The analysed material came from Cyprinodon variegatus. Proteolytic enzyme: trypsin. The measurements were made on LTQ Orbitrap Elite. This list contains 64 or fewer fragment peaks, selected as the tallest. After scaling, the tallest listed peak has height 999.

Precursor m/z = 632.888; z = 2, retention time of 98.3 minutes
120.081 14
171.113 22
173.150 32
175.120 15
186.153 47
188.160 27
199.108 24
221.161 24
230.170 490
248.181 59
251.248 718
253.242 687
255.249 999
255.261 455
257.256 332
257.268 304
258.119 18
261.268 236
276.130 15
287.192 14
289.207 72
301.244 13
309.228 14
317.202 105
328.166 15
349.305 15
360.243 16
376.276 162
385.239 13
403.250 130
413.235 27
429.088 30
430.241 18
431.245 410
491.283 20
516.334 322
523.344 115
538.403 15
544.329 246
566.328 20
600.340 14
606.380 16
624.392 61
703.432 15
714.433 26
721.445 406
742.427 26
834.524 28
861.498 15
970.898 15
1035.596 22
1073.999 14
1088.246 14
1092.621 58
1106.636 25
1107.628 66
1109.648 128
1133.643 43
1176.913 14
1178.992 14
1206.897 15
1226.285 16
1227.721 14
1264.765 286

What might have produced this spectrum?
1. (+229.16)-SNLPTFK(+229.16) (0.99)

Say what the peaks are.
imm. F 120.081
intact tag 230.170
a1 289.207
b1 317.202
y1 376.276
a2 403.250
b2-18 413.235
b2 431.245
a3 516.334
y2 523.344
b3 544.329
y3-18 606.380
y3 624.392
y4-18 703.432
a5 714.433
y4 721.445
b5 742.427
y5 834.524
parent 1264.765

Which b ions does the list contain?
b1, b2, b3 and b5.